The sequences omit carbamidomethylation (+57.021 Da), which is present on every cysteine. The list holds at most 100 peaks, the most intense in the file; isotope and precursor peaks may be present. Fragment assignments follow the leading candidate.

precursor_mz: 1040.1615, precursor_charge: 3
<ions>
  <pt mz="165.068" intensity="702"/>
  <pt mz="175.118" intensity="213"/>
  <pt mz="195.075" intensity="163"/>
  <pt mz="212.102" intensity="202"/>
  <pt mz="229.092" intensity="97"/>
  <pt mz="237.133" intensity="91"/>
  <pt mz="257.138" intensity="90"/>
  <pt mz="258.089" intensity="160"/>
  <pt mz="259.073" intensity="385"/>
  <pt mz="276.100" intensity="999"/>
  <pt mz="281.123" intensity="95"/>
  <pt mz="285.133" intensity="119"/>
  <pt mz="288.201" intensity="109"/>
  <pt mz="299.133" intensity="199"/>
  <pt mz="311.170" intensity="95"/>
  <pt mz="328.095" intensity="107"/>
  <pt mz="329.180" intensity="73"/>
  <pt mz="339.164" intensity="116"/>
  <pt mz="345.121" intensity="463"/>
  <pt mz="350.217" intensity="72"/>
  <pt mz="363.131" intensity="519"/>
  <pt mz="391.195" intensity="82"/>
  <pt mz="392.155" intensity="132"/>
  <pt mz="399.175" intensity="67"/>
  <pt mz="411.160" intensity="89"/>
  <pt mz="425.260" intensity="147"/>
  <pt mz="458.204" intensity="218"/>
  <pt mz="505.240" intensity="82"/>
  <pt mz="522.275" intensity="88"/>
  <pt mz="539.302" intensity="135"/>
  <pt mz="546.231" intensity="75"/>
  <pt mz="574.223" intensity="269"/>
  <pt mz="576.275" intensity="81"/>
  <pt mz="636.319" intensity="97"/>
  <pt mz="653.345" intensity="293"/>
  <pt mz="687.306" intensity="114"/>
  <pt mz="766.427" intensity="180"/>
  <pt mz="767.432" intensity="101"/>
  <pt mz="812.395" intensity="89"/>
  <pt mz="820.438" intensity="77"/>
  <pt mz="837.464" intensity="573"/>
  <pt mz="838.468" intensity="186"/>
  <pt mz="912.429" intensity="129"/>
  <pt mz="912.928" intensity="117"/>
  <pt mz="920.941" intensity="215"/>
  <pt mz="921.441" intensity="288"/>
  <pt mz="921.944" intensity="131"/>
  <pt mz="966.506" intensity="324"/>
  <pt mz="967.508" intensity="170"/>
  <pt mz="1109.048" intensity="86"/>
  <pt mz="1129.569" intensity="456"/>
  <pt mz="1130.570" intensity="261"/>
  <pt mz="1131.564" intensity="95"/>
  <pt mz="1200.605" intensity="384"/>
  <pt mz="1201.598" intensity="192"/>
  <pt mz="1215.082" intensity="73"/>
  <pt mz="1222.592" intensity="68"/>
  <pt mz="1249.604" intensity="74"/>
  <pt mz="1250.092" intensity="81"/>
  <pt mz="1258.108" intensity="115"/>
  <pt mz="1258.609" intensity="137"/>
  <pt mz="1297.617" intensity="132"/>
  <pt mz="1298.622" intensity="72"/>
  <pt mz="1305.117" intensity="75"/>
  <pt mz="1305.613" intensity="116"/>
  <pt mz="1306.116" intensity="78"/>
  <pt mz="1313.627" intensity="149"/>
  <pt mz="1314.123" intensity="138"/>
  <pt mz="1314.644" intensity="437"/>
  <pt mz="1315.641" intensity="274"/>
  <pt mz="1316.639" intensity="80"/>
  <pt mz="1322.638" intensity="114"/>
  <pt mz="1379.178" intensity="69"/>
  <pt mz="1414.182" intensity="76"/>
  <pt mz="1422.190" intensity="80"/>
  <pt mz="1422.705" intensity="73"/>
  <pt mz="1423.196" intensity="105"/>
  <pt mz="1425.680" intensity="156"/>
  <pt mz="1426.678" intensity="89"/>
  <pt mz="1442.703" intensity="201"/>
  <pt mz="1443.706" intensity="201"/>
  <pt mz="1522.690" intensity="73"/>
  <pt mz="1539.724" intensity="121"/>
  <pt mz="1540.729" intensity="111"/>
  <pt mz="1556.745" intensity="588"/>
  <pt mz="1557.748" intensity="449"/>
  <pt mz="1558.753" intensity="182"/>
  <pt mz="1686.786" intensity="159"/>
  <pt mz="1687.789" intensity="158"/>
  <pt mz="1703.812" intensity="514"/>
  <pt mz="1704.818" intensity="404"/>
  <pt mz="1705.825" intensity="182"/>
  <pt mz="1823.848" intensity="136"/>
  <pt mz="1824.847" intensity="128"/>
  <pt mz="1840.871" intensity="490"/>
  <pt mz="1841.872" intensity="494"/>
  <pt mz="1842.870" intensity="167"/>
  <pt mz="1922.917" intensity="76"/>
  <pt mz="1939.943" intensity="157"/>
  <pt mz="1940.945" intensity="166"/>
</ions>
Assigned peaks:
y1+ +R: 175.12
y2+ +L: 288.20
y3+ +H: 425.26
y4+ +N: 539.30
y5+ +N: 653.35
y6+ +L: 766.43
y7+ +A: 837.46
y8+ +E: 966.51
y9+ +Y: 1129.57
y10+ +A: 1200.61
y11+ +N: 1314.64
y12+ +Q: 1442.70
y13+ +N: 1556.75
y14+ +F: 1703.81
y15+ +H: 1840.87
y15++: 920.94
y16+ +V: 1939.94
y20++: 1222.59
y21++ +A: 1258.11
y24++ +SIQ: 1422.19
b2+ +M[+15.9949]Q: 276.10
b3+ +S: 363.13
y4-NH3+: 522.28
y5-NH3+: 636.32
y7-NH3+: 820.44
y11-NH3+: 1297.62
y12-NH3+: 1425.68
y13-NH3+: 1539.72
y14-NH3+: 1686.79
y15-NH3+: 1823.85
y15-NH3++: 912.43
y16-NH3+: 1922.92
y21-NH3++: 1249.60
y22-NH3++: 1313.63
b2-CH4SO+: 212.10
b2-H2O+: 258.09
b2-NH3+: 259.07
b3-CH4SO+: 299.13
b3-H2O+: 345.12
b4-H2O+: 458.20
int(NN): 229.09
int(VH): 237.13
int(HF-CO): 257.14
int(HF): 285.13
int(QSI-H2O): 311.17
int(QSI): 329.18
int(LVH): 350.22
int(NYL): 391.20
int(NNY): 392.16
int(HFN): 399.18
int(NNYL): 505.24
y6+ isotope: 767.43
y7+ isotope: 838.47
y15-NH3++ isotope: 912.93
y15++ isotope: 921.44
y15++ 2nd isotope: 921.94
y8+ isotope: 967.51
y9+ isotope: 1130.57
y9+ 2nd isotope: 1131.56
y10+ isotope: 1201.60
y21++ isotope: 1258.61
y11-NH3+ isotope: 1298.62
y22-NH3++ isotope: 1314.12
y11+ isotope: 1315.64
y11+ 2nd isotope: 1316.64
y12-NH3+ isotope: 1426.68
y12+ isotope: 1443.71
y13-NH3+ isotope: 1540.73
y13+ isotope: 1557.75
y13+ 2nd isotope: 1558.75
y14-NH3+ isotope: 1687.79
y14+ isotope: 1704.82
y14+ 2nd isotope: 1705.83
y15-NH3+ isotope: 1824.85
y15+ isotope: 1841.87
y15+ 2nd isotope: 1842.87
y16+ isotope: 1940.95
Match: M[+15.9949]QSIQANNYLVHFNQNAYEALNNHLR
Probability: 99%
Competing matches: nothing close
Elemental formula: C135H204N42O42S | Monoisotopic mass: 3117.4839 Da | Cleavages seen: 20 of 25 | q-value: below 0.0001 | Source protein: 3-dehydroquinate synthase (Fjoh_2812, A5FG37) | Taxon: Flavobacterium johnsoniae | Residues whose order the peaks leave open: M1-Q2, I4-Q5, N7-L10

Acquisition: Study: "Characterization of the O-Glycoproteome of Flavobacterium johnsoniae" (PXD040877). In terms of species, the sample is from Flavobacterium johnsoniae UW101. Conditions of this sample: strain: UW101; material: soluble fraction; extract: SDS-PAGE gel bands, trypsin digest. Proteins were digested with trypsin. For these measurements the instrument was Orbitrap Fusion Lumos.